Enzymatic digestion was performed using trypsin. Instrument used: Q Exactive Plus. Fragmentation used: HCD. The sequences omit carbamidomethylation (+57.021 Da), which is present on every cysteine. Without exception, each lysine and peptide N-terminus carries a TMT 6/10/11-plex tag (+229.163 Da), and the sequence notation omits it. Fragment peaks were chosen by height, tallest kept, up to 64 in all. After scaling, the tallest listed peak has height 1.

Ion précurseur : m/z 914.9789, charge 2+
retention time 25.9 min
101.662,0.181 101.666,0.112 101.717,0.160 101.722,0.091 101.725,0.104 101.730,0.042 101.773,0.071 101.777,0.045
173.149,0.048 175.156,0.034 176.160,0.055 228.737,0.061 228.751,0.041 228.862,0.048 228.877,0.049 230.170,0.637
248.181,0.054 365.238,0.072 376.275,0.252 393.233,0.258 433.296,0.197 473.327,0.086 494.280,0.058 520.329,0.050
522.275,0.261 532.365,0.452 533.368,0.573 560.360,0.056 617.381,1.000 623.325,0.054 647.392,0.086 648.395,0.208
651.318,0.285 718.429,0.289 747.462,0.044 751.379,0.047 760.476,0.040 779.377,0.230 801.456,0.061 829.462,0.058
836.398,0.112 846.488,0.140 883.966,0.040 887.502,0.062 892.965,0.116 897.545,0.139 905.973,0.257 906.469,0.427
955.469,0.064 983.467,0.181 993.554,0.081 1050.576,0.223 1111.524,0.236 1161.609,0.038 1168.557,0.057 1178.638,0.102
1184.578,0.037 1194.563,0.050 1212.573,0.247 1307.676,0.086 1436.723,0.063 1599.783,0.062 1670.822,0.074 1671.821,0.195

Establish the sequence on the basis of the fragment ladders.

Precursor at m/z 914.9789 and 2+, hence neutral mass 1827.943 Da.

y ladder as read from the C-terminus, with water plus a proton (19.018) as the base:
y1 376.275: +357.257 = K(+229.16)
y2 433.296: +57.021 = G
y3 520.329: +87.033 = S
y4 617.381: +97.052 = P
y5 718.429: +101.048 = T
y6 846.488: +128.059 = Q
y7 993.554: +147.066 = F
y8 1050.576: +57.022 = G
y9 1178.638: +128.062 = Q
y10 1307.676: +129.038 = E
y11 1436.723: +129.047 = E
The whole peptide (MH+) lies 392.23 above the last y ion, matching Y with the terminal +229.16

Beginning at a proton (1.007), read the b ions from the N-terminus:
b1 393.233: +392.226 = Y with the terminal +229.16
b2 522.275: +129.042 = E
b3 651.318: +129.043 = E
b4 779.377: +128.059 = Q
b5 836.398: +57.021 = G
b6 983.467: +147.069 = F
b7 1111.524: +128.057 = Q
b8 1212.573: +101.049 = T

YEEQGFQTPSGK, calculated mass 1827.941 Da, is the peptide that was matched.

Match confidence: 99%
Ions assigned: {"cleaved tag": 230.170, "a1+": 365.238, "y1+": 376.275, "b1+": 393.233, "y2+": 433.296, "a2+": 494.280, "y3+": 520.329, "b2+": 522.275, "y4+": 617.381, "a3+": 623.325, "b3+": 651.318, "y5+": 718.429, "a4+": 751.379, "b4+": 779.377, "y6-NH3+": 829.462, "b5+": 836.398, "y6+": 846.488, "precursor-H2O++": 905.973, "precursor-NH3++": 906.469, "a6+": 955.469, "b6+": 983.467, "y7+": 993.554, "y8+": 1050.576, "b7+": 1111.524, "y9-NH3+": 1161.609, "y9+": 1178.638, "a8+": 1184.578, "b8-H2O+": 1194.563, "b8+": 1212.573, "y10+": 1307.676, "y11+": 1436.723}